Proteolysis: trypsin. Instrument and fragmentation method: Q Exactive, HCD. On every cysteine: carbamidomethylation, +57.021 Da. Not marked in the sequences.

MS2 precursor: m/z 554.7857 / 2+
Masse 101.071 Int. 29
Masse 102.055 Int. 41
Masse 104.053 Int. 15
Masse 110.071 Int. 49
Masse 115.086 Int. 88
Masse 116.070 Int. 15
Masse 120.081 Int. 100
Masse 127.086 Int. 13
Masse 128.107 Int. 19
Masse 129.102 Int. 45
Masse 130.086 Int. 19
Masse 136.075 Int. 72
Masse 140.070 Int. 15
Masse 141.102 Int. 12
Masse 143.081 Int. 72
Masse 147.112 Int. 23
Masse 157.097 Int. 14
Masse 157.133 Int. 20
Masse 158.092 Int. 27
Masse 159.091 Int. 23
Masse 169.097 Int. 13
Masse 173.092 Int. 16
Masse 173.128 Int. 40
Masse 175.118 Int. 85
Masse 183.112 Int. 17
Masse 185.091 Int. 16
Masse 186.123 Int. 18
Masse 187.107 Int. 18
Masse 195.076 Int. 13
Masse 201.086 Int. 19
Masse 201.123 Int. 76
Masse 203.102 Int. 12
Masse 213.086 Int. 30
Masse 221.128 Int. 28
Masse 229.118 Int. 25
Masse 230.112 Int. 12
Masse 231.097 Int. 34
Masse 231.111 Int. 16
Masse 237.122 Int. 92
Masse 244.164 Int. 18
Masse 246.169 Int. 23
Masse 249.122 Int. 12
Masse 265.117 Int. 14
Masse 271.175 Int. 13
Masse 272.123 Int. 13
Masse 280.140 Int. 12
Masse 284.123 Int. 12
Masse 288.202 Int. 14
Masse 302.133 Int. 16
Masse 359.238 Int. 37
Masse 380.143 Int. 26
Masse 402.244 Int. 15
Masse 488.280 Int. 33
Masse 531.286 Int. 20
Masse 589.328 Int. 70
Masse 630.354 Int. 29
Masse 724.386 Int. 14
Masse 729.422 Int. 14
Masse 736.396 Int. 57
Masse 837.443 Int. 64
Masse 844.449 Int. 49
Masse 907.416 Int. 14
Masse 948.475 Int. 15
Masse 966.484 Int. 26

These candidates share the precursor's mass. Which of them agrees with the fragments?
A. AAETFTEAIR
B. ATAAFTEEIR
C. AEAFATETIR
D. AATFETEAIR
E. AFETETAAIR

AAETFTEAIR, option A. The matched b and y ions number 10 for A, 3 for B, 5 for C, 7 for D and 3 for E.

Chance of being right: 99%
Fragment assignments: y1 = 175.118, y2 = 288.202, y3 = 359.238, y4 = 488.280, y5 = 589.328, y6 = 736.396, y7 = 837.443, y8 = 966.484, b2 = 143.081, b3 = 272.123, y1-NH3 = 158.092, y2-NH3 = 271.175, y8-H2O = 948.475, a2 = 115.086, AET-H2O internal = 284.123, AET internal = 302.133, immonium E = 102.055, immonium F = 120.081